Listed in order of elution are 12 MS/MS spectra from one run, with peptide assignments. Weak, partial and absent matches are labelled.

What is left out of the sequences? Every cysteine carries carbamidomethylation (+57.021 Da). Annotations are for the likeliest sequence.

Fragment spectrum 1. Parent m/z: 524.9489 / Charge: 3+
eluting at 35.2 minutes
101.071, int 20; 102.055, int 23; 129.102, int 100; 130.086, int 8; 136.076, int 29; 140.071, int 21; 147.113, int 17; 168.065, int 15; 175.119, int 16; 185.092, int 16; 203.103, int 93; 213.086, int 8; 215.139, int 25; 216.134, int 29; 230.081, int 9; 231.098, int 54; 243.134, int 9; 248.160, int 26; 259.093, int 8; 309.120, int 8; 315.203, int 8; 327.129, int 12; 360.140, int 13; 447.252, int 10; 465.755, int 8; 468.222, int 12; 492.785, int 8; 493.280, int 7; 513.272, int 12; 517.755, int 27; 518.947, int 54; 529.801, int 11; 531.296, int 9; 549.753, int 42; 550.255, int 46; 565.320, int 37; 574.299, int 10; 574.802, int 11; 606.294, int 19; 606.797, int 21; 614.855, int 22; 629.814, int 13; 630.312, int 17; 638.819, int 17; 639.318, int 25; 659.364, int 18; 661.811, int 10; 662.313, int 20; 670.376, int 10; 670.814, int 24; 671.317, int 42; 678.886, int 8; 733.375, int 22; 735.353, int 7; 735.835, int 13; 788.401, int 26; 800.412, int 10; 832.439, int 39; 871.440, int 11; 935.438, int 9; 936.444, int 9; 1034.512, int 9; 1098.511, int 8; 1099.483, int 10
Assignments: 101.071 (immonium Q), 102.055 (a1), 175.119 (y1), 327.129 (b3-H2O), 465.755 (y8^2), 518.947 (precursor-H2O^3), 529.801 (y9^2), 565.320 (y10^2), 614.855 (y11^2), 670.376 (y12-NH3^2), 678.886 (y12^2)
Candidates:
1. ESQVAKAEAEKNIR: 90%
Modifications: none; Theoretical neutral mass: 1571.8267 Da; Error: -1.2 ppm; Order taken from the database: E1-S2, A7-I13
Likely interfering peptide: SKVDAAIDTK/2 at m/z 524.29, with 147.113 (y1), 216.134 (b2), 248.160 (y2), 315.203 (b3), 733.375 (y7), 800.412 (b8), 832.439 (y8)

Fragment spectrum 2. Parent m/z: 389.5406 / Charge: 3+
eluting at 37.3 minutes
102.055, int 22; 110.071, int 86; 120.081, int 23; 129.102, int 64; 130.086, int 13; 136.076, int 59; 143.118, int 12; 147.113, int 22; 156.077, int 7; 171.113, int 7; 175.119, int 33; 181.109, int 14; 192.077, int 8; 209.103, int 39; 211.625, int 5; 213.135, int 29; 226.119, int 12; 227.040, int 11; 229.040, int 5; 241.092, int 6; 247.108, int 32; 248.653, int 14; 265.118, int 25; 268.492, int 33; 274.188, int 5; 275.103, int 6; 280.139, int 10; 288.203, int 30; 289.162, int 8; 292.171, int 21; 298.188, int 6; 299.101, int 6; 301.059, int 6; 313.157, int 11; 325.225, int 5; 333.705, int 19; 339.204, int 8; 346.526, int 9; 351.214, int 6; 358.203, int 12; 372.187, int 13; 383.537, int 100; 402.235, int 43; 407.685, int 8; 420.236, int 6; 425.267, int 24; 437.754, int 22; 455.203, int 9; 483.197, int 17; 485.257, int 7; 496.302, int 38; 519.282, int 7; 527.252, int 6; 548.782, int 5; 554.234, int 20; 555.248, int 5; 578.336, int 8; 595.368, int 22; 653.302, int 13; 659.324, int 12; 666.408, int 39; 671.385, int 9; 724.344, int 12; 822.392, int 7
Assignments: 102.055 (a1), 110.071 (immonium H), 136.076 (immonium Y), 143.118 (internal-AV-CO), 171.113 (internal-AV), 175.119 (y1), 181.109 (internal-AH-CO), 209.103 (internal-AH), 213.135 (y3^2), 248.653 (y4^2), 265.118 (a2), 268.492 (y7^3), 275.103 (b2-H2O), 280.139 (internal-AHA), 288.203 (y2), 292.171 (y8^3), 298.188 (y5^2), 333.705 (y6^2), 346.526 (y9^3), 383.537 (precursor-H2O^3), 402.235 (y7^2), 437.754 (y8^2), 483.197 (b4-H2O), 496.302 (y4), 519.282 (y9^2), 554.234 (b5-H2O), 578.336 (y5-NH3), 595.368 (y5), 653.302 (b6-H2O), 666.408 (y6), 724.344 (b7-H2O)
Candidates:
1. EYAHAVAHIR: 99%
Modifications: none; Theoretical neutral mass: 1165.5992 Da; Error: +0.6 ppm; Order taken from the database: none

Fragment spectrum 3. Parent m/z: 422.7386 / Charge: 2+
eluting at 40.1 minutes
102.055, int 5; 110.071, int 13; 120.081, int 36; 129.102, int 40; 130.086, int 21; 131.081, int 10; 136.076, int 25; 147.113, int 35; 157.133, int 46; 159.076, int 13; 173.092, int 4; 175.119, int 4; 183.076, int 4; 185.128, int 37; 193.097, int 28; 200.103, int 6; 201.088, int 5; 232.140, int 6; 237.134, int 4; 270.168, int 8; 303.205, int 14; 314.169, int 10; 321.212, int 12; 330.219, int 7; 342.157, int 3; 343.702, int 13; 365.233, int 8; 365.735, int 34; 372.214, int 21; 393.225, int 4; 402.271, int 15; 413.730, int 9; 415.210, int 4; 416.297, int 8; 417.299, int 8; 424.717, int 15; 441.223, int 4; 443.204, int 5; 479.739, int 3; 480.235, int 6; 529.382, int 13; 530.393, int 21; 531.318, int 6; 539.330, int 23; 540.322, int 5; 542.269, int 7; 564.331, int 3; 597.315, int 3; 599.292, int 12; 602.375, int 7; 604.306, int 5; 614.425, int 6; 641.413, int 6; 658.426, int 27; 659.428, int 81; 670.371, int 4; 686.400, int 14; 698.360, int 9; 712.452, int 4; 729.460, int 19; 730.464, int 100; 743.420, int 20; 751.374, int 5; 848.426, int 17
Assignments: 110.071 (immonium H), 120.081 (immonium F), 129.102 (y1-H2O), 130.086 (y1-NH3), 131.081 (a2), 147.113 (y1), 159.076 (b2), 270.168 (y5^2), 303.205 (y3), 342.157 (internal-GFH), 343.702 (y6^2), 372.214 (y7^2), 393.225 (internal-HVGV), 402.271 (y4), 413.730 (precursor-H2O^2), 415.210 (a4), 441.223 (internal-GFHV), 443.204 (b4), 539.330 (y5), 542.269 (b5), 599.292 (b6), 670.371 (a7), 686.400 (y6), 698.360 (b7), 743.420 (y7)
Candidates:
1. TGFHVGVK: 99%
Modifications: none; Theoretical neutral mass: 843.4603 Da; Error: +2.8 ppm; Order taken from the database: none

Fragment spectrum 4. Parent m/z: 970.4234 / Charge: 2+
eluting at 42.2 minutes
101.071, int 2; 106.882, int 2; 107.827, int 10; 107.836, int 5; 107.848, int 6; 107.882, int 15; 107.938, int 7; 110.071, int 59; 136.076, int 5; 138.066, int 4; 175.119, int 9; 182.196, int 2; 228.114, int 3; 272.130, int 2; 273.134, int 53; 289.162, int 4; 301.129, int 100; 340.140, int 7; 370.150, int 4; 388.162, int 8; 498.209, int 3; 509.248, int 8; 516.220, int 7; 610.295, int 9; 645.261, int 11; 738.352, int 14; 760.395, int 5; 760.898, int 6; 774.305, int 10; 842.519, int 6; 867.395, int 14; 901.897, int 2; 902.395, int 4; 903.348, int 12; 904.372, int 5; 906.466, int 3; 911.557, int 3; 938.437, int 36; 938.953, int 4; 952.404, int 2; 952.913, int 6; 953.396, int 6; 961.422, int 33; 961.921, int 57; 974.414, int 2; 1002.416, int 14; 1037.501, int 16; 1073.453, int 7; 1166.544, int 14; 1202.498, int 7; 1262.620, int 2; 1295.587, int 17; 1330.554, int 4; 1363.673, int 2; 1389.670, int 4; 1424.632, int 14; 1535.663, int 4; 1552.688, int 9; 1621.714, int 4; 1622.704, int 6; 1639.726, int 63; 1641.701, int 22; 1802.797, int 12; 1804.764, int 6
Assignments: 101.071 (immonium Q), 110.071 (immonium H), 136.076 (immonium Y), 175.119 (y1), 273.134 (a2), 289.162 (y2), 301.129 (b2), 370.150 (b3-H2O), 388.162 (b3), 498.209 (b4-H2O), 509.248 (y4), 516.220 (b4), 610.295 (y5), 645.261 (b5), 738.352 (y6), 774.305 (b6), 867.395 (y7), 901.897 (y15^2), 902.395 (y15^2 13C), 903.348 (b7), 938.437 (y8), 961.422 (precursor-H2O^2), 961.921 (precursor-H2O^2 13C), 1002.416 (b8), 1037.501 (y9), 1073.453 (b9), 1166.544 (y10), 1202.498 (b10), 1295.587 (y11), 1330.554 (b11), 1424.632 (y12), 1535.663 (y13-NH3), 1552.688 (y13), 1621.714 (y14-H2O), 1622.704 (y14-NH3), 1639.726 (y14), 1802.797 (y15)
Candidates:
1. HYSQEEEVAEQTGYNR: 99%
Modifications: none; Theoretical neutral mass: 1938.8344 Da; Error: -1.1 ppm; Order taken from the database: G13-Y14

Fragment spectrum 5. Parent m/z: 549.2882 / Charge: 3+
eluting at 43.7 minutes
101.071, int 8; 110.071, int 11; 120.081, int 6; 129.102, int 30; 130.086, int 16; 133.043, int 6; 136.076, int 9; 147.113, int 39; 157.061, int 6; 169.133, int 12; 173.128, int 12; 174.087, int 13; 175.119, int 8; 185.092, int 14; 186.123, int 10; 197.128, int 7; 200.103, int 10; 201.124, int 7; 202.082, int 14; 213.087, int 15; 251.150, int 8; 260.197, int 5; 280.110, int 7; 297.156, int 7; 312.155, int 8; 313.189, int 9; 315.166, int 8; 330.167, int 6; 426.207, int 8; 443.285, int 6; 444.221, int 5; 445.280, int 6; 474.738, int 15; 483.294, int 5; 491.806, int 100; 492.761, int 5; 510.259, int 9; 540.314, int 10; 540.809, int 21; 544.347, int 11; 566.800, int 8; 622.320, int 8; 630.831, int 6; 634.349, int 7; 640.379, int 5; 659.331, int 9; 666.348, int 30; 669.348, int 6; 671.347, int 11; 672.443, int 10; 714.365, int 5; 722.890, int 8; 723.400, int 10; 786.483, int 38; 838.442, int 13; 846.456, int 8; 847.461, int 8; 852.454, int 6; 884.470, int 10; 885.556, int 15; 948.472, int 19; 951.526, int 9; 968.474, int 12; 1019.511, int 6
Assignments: 101.071 (immonium Q), 110.071 (immonium H), 136.076 (immonium Y), 174.087 (a2), 175.119 (y1), 202.082 (b2), 297.156 (b3-H2O), 313.189 (internal-IAQ), 315.166 (b3), 474.738 (y7^2), 510.259 (y8^2), 566.800 (y9^2), 622.320 (y10-NH3^2), 630.831 (y10^2), 634.349 (y11-CH4SO^2), 666.348 (y11^2), 714.365 (y5), 722.890 (y12^2), 884.470 (y7-CH4SO), 948.472 (y7), 1019.511 (y8)
Candidates:
1. NSIAQIAPHYTM(+15.99)KR: 99%
Modifications: oxidation on M12; Theoretical neutral mass: 1644.8406 Da; Error: +1.3 ppm; Order taken from the database: N1-S2, P8-H9, Y10-K13

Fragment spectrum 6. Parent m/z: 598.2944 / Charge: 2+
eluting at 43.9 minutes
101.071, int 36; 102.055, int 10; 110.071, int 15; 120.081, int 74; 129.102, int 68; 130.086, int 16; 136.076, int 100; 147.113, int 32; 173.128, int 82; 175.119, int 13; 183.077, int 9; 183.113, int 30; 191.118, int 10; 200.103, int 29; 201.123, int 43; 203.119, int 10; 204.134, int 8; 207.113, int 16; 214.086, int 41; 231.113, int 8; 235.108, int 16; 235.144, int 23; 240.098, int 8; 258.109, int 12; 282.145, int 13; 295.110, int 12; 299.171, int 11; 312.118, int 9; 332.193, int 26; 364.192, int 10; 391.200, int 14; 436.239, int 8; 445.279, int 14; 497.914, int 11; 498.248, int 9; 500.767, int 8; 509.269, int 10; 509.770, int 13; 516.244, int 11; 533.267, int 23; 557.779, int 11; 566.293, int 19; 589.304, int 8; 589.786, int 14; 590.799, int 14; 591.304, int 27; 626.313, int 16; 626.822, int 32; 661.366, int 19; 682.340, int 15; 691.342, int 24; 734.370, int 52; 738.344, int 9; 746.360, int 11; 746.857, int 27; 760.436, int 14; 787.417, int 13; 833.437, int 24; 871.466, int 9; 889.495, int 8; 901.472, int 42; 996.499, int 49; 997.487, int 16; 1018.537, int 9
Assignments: 101.071 (immonium Q), 102.055 (immonium E), 120.081 (immonium F), 129.102 (y1-H2O), 130.086 (y1-NH3), 147.113 (y1), 231.113 (b2-CH4SO), 295.110 (b2), 332.193 (y3), 445.279 (y4), 516.244 (y9-NH3^2), 566.293 (precursor-CH4SO^2), 901.472 (y8)
Candidates:
1. FM(+15.99)NNEVIGQK: 99%
Modifications: oxidation on M2; Theoretical neutral mass: 1194.5703 Da; Error: +3.3 ppm; Order taken from the database: F1-M2, N3-V6, G8-Q9

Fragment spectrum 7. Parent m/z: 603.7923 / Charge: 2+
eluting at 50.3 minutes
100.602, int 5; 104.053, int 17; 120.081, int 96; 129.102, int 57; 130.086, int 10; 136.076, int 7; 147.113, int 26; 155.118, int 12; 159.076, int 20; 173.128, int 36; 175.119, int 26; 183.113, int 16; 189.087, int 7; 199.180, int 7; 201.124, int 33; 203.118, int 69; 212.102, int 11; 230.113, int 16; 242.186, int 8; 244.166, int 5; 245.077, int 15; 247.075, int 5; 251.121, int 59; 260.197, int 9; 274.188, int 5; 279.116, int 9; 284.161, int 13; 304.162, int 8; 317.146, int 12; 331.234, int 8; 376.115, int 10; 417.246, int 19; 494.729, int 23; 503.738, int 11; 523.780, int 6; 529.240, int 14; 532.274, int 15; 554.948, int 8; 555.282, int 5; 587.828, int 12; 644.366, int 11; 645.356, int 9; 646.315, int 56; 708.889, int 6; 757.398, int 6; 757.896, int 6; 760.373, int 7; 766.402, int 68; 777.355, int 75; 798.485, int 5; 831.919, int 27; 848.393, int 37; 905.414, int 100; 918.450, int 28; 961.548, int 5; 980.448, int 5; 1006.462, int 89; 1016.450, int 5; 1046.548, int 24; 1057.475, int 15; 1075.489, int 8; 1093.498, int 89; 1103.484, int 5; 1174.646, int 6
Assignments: 104.053 (immonium M), 159.076 (internal-TG), 173.128 (a2), 175.119 (y1), 183.113 (b2-H2O), 189.087 (internal-ST), 201.124 (b2), 212.102 (internal-TGA-H2O), 230.113 (internal-TGA), 284.161 (b3-H2O), 304.162 (y2), 317.146 (internal-STGA), 417.246 (y3), 494.729 (y9-H2O^2), 503.738 (y9^2), 532.274 (y4), 646.315 (y5), 777.355 (y6), 848.393 (y7), 905.414 (y8), 1006.462 (y9), 1075.489 (y10-H2O), 1093.498 (y10)
Candidates:
1. ISTGAMNDLER: 99%
Modifications: none; Theoretical neutral mass: 1205.5710 Da; Error: -0.8 ppm; Order taken from the database: none
Likely interfering peptide: FMDEIKKGTDANEALK/3 at m/z 603.97, with 147.113 (y1), 260.197 (y2), 279.116 (b2), 331.234 (y3), 645.356 (y6), 918.450 (y9), 1046.548 (y10), 1174.646 (y11)

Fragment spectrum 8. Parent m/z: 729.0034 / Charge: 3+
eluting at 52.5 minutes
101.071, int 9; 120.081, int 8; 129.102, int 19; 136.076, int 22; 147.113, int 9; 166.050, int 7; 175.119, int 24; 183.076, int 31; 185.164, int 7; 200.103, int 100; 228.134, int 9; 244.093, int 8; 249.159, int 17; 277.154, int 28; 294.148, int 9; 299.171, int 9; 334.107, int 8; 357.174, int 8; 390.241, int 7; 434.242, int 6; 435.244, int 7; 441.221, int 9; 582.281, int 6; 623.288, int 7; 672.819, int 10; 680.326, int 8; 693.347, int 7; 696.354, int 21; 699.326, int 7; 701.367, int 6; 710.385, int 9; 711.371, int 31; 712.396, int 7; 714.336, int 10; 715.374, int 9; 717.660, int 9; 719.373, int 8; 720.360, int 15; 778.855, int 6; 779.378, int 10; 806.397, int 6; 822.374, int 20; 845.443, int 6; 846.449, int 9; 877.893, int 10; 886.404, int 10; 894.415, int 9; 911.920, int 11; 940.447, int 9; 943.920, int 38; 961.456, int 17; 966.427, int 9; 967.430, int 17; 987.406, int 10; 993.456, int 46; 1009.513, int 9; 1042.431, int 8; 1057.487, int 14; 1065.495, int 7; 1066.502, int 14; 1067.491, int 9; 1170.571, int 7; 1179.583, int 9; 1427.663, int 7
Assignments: 101.071 (immonium Q), 129.102 (y1-H2O), 136.076 (immonium Y), 147.113 (y1), 183.076 (b2-NH3), 200.103 (b2), 228.134 (internal-QV), 244.093 (internal-DQ), 249.159 (internal-IY-CO), 277.154 (internal-IY), 294.148 (y2), 299.171 (b3), 714.336 (y12^2), 778.855 (y13^2), 822.374 (y14^2), 877.893 (y15-NH3^2), 894.415 (y7), 911.920 (y16-CH4SO^2), 943.920 (y16^2), 961.456 (y17-CH4SO^2), 993.456 (y17^2), 1057.487 (y8), 1170.571 (y9), 1427.663 (y12)
Candidates:
1. AQVDQSEGAEIYDKEEVM(+15.99)K: 99%
Modifications: oxidation on M18; Theoretical neutral mass: 2183.9892 Da; Error: -0.4 ppm; Order taken from the database: A1-Q2, D4-Q5, G8-E10, D13-V17

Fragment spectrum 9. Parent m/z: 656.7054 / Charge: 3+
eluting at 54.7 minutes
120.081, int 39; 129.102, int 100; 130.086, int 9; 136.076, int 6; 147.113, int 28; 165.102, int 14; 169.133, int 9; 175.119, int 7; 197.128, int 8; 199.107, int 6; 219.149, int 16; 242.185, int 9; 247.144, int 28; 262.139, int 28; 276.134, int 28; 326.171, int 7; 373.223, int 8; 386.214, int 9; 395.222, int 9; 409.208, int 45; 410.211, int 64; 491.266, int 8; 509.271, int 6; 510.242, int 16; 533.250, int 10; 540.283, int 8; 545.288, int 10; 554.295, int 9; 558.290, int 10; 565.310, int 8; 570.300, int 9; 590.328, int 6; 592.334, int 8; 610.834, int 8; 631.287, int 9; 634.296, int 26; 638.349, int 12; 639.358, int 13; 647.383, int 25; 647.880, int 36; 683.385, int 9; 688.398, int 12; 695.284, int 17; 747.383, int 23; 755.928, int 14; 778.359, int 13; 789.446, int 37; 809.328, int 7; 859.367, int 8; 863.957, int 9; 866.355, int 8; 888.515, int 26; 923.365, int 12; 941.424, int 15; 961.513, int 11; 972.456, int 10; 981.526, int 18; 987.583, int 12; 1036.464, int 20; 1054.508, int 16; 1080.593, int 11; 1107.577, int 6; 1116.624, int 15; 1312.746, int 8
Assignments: 129.102 (y1-H2O), 130.086 (y1-NH3), 147.113 (y1), 242.185 (b2), 326.171 (internal-PVE), 395.222 (y7^2), 491.266 (b9^2), 638.349 (b6-H2O), 688.398 (y6), 755.928 (y14^2), 789.446 (y7), 863.957 (y16^2), 888.515 (y8), 981.526 (b9), 987.583 (y9), 1080.593 (b10), 1116.624 (y10), 1312.746 (y12)
Candidates:
1. LKDTPTPVEVVTANDIKK: 99%
Modifications: none; Theoretical neutral mass: 1967.0939 Da; Error: +0.2 ppm; Order taken from the database: L1-K2, D3-T4, P5-T6, P7-V8, A13-K17

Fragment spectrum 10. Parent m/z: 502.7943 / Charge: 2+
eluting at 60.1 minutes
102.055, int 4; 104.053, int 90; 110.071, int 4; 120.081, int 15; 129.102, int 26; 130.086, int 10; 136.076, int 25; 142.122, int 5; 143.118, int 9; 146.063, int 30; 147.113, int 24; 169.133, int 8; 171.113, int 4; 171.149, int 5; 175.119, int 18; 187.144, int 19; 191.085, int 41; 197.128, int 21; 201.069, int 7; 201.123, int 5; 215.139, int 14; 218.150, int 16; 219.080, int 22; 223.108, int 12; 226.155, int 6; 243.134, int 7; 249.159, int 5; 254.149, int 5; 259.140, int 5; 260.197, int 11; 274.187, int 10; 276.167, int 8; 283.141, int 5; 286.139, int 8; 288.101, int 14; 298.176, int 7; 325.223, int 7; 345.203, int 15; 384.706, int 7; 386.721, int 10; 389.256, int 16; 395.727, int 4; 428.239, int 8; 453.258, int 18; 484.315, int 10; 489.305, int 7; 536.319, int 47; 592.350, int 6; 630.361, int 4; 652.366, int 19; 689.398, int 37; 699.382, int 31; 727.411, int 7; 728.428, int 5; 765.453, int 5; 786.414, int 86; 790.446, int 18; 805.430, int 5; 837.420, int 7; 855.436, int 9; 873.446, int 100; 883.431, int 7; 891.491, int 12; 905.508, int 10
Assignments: 120.081 (immonium F), 129.102 (y1-H2O), 130.086 (y1-NH3), 147.113 (y1), 187.144 (a2), 197.128 (b2-H2O), 215.139 (b2), 260.197 (y2), 283.141 (internal-PGQ), 298.176 (b3-H2O), 345.203 (y6^2), 386.721 (y7-H2O^2), 389.256 (y3-H2O), 395.727 (y7^2), 592.350 (y5), 689.398 (y6), 790.446 (y7), 891.491 (y8)
Candidates:
1. ITTPGQFLK: 99%
Modifications: none; Theoretical neutral mass: 1003.5702 Da; Error: +3.8 ppm; Order taken from the database: G5-F7
Likely interfering peptide: MSSYFLTR/2 at m/z 502.75, with 175.119 (y1), 219.080 (b2), 276.167 (y2), 536.319 (y4), 699.382 (y5), 786.414 (y6), 873.446 (y7)

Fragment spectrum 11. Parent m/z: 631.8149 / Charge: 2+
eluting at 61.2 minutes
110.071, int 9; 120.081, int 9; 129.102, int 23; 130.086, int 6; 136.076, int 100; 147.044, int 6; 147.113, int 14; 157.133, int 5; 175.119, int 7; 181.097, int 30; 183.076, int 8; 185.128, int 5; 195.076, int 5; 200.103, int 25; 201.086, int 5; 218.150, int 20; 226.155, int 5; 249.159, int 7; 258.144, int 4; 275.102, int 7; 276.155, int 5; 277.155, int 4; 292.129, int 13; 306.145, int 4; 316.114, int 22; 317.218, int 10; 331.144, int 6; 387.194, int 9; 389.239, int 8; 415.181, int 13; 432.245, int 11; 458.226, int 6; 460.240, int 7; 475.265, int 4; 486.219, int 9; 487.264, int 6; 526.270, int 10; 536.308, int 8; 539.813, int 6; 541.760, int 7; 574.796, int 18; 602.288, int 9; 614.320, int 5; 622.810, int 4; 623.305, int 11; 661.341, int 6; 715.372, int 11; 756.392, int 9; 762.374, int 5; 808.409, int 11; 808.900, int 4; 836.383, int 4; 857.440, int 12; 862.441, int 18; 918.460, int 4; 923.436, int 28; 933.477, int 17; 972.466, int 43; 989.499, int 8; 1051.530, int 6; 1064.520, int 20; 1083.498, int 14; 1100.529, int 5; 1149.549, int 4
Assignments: 129.102 (y1-H2O), 130.086 (y1-NH3), 147.113 (y1), 157.133 (a2), 185.128 (b2), 389.239 (y3), 622.810 (precursor-H2O^2), 623.305 (precursor-NH3^2), 836.383 (y7), 1149.549 (y10)
Candidates:
1. IAELNSDMEIK: 80%
2. IAELNSDMIEK: 10%
Likely interfering peptide: AQMAFIDTNPR/2 at m/z 632.31, with 175.119 (y1), 200.103 (b2), 331.144 (b3), 487.264 (y4), 602.288 (y5), 715.372 (y6), 862.441 (y7), 933.477 (y8), 1064.520 (y9)

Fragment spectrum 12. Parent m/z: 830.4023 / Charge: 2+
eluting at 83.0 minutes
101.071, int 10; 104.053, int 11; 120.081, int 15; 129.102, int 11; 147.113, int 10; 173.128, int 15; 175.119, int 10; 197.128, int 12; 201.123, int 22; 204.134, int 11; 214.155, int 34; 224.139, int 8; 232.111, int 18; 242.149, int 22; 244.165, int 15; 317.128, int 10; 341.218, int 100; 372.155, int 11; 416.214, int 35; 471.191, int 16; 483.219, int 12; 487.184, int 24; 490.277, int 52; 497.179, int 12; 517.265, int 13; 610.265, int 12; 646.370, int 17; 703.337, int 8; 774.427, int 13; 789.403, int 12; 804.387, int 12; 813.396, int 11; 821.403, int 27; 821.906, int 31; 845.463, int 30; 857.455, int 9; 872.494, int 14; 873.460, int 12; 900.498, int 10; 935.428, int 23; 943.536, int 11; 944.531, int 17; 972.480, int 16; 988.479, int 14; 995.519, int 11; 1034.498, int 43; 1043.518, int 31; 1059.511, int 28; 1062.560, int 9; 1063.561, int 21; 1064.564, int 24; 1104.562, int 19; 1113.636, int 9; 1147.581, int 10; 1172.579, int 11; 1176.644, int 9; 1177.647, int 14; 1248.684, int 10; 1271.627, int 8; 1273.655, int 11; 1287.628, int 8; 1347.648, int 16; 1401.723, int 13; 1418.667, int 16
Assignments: 101.071 (a1), 104.053 (immonium M), 129.102 (y1-H2O), 147.113 (y1), 214.155 (a2), 224.139 (b2-H2O), 242.149 (b2), 244.165 (y2), 341.218 (y3), 372.155 (b3-NH3), 487.184 (b4-NH3), 821.403 (precursor-H2O^2), 821.906 (precursor-H2O^2 13C), 857.455 (y8), 972.480 (y9), 1043.518 (y10), 1271.627 (y12), 1418.667 (y13)
Candidates:
1. QLM(+15.99)DIADTGNIMPPK: 75%
2. QLMDIADTGNIM(+15.99)PPK: 15%
Likely interfering peptide: CVGACGLAPVVMIGEK/2 at m/z 830.92, with 317.128 (b3), 872.494 (y8), 1113.636 (y11), 1273.655 (y12), 1401.723 (y14)

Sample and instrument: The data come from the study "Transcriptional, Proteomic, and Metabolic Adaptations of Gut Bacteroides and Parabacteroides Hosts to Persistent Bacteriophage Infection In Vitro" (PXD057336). Proteolytic enzyme: trypsin. MS2 spectra: HCD, acquired on Orbitrap Exploris 480.